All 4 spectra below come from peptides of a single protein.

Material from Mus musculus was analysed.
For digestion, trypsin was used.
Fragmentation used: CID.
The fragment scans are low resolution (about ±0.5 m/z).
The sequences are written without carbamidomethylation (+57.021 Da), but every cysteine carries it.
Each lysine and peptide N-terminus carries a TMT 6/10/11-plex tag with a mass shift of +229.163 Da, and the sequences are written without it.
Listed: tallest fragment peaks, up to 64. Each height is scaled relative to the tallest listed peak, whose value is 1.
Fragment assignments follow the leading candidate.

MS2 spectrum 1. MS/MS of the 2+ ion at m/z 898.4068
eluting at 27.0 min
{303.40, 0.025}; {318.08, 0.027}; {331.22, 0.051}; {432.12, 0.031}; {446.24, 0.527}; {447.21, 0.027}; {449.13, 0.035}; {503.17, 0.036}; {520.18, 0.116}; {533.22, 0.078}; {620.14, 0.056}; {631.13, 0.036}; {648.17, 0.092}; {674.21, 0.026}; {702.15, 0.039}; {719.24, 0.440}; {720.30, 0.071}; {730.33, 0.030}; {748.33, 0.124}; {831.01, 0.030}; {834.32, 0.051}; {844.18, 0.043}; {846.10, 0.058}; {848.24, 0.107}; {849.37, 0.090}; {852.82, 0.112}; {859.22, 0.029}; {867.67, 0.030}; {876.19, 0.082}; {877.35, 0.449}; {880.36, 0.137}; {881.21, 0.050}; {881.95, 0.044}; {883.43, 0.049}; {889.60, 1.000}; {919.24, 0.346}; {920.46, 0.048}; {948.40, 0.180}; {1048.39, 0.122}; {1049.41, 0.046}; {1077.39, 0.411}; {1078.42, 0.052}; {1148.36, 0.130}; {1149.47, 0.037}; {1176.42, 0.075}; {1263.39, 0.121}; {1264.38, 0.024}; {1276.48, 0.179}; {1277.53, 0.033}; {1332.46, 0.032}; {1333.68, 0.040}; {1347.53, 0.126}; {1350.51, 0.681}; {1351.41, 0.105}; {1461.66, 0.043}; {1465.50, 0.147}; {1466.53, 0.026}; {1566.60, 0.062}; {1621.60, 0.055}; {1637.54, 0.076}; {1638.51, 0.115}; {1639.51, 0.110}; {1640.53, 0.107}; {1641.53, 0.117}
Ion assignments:
ion	m/z
y2-NH3	318.08
b1	331.22
y3-NH3	432.12
b2	446.24
b2 iso1	447.21
y3	449.13
y4-NH3	503.17
y4	520.18
b3	533.22
b4	620.14
y5-NH3	631.13
y5	648.17
y6-NH3	702.15
y6	719.24
b5-H2O	730.33
b5	748.33
y7	848.24
b6-H2O	859.22
b6	877.35
p-H2O 2+	889.60
y8	919.24
b7	948.40
y9	1048.39
b8	1077.39
b8 iso1	1078.42
b9	1148.36
b9 iso1	1149.47
y10	1176.42
y11	1263.39
y11 iso1	1264.38
b10	1276.48
b10 iso1	1277.53
y12-H2O	1332.46
b11	1347.53
y12	1350.51
y12 iso1	1351.41
b12	1461.66
y13	1465.50
y13 iso1	1466.53
b13	1621.60
Candidate: TDSSQEAEAQANCR, 0.99

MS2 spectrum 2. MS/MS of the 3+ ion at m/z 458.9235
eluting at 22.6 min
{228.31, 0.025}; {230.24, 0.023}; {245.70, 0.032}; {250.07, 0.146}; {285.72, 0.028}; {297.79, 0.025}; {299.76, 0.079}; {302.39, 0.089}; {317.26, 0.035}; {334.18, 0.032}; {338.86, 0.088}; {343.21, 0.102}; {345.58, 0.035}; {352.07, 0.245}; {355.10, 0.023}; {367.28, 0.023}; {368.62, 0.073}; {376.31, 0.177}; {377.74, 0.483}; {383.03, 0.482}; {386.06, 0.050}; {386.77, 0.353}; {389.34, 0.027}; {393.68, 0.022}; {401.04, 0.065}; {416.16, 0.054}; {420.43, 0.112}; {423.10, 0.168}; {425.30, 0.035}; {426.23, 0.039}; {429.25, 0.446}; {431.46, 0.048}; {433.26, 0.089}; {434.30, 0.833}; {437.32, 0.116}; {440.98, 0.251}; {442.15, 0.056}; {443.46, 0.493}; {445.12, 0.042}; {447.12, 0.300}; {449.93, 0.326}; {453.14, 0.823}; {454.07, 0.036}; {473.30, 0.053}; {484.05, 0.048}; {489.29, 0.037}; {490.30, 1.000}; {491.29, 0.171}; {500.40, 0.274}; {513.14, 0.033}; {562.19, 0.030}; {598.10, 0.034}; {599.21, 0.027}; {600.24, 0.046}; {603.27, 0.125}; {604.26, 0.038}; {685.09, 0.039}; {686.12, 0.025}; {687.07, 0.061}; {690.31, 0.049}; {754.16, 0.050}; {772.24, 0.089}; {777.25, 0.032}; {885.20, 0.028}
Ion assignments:
ion	m/z
y3 2+	302.39
b4 2+	343.21
b1	367.28
y1	376.31
b5-H2O 2+	377.74
b5 2+	386.77
y5 2+	389.34
b6-H2O 2+	434.30
b6 2+	443.46
p-H2O 3+	453.14
y2	490.30
y2 iso1	491.29
b7 2+	500.40
b3	598.10
y3	603.27
y3 iso1	604.26
y4	690.31
b5	772.24
Candidate: HACSSINK, 0.95

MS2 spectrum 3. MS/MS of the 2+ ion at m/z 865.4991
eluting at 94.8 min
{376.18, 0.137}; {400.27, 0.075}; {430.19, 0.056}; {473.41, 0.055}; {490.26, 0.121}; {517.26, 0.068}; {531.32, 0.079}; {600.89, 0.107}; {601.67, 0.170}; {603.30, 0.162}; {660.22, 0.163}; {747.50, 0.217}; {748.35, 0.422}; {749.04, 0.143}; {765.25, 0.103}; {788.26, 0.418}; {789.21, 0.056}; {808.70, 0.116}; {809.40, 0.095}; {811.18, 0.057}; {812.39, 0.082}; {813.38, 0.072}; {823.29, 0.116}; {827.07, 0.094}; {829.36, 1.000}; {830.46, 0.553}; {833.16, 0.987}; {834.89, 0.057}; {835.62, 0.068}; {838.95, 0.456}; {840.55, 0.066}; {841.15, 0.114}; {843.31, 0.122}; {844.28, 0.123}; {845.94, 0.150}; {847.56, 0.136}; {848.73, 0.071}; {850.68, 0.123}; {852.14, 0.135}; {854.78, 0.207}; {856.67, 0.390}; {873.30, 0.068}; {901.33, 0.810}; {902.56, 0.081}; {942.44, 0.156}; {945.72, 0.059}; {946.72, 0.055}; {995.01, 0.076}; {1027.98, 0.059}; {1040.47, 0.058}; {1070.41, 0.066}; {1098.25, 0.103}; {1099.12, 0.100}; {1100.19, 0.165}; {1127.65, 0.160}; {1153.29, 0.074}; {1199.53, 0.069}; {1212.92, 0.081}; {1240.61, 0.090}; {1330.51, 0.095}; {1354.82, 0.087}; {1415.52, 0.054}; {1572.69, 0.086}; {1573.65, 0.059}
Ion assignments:
ion	m/z
y1	376.18
b2	400.27
y2	490.26
b3	531.32
y3	603.30
b4	660.22
b5	788.26
b5 iso1	789.21
y5-NH3	812.39
y5	829.36
y5 iso1	830.46
p-H2O 2+	856.67
a6	873.30
b6	901.33
y6	942.44
y7	1070.41
y8	1199.53
b9	1240.61
y9	1330.51
Candidate: AVMEQIPEINK, 0.99

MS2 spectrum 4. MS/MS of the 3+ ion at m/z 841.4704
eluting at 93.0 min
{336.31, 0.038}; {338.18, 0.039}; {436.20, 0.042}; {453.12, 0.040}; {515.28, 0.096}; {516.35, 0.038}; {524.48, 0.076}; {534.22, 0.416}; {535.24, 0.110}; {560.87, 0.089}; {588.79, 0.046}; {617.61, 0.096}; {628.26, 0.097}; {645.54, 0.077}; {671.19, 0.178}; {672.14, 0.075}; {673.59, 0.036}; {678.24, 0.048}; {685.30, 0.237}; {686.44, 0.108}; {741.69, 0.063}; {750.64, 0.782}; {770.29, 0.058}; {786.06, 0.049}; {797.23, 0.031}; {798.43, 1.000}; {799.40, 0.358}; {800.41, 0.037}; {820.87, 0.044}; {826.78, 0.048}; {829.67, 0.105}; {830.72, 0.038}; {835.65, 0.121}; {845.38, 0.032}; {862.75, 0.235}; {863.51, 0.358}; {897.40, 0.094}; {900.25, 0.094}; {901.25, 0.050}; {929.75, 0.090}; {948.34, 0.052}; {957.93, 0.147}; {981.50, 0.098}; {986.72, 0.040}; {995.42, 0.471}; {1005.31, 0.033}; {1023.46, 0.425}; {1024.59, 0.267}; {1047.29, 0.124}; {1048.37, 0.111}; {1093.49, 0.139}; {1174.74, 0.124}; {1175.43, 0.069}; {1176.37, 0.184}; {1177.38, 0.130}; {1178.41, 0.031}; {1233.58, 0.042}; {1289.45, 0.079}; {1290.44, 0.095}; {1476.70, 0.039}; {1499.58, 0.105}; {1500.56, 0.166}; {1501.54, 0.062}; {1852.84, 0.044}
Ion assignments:
ion	m/z
y2	338.18
b3	515.28
b3 iso1	516.35
y4	534.22
y4 iso1	535.24
b9 2+	560.87
y9 2+	588.79
b10 2+	617.61
b4	628.26
y5	671.19
y5 iso1	672.14
b5	685.30
b5 iso1	686.44
y12 2+	750.64
a6	770.29
b6	798.43
b6 iso1	799.40
p-H2O 3+	835.65
y14 2+	862.75
y7	900.25
y7 iso1	901.25
y16 2+	948.34
b8	1023.46
b8 iso1	1024.59
y8	1047.29
b18 2+	1093.49
b19 2+	1174.74
y9	1176.37
y9 iso1	1177.38
b10	1233.58
y10	1289.45
y12	1499.58
Candidate: TAILGLPQPLLEFNDHPVYR, 0.99

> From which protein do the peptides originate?
Exportin-5 (Xpo5, Q924C1).

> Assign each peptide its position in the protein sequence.
TDSSQEAEAQANCR (209-222), HACSSINK (603-610), TAILGLPQPLLEFNDHPVYR (811-830), AVMEQIPEINK (1113-1123).

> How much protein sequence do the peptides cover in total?
Of the 1204 residues in the protein, the peptides cover 53, or 4%.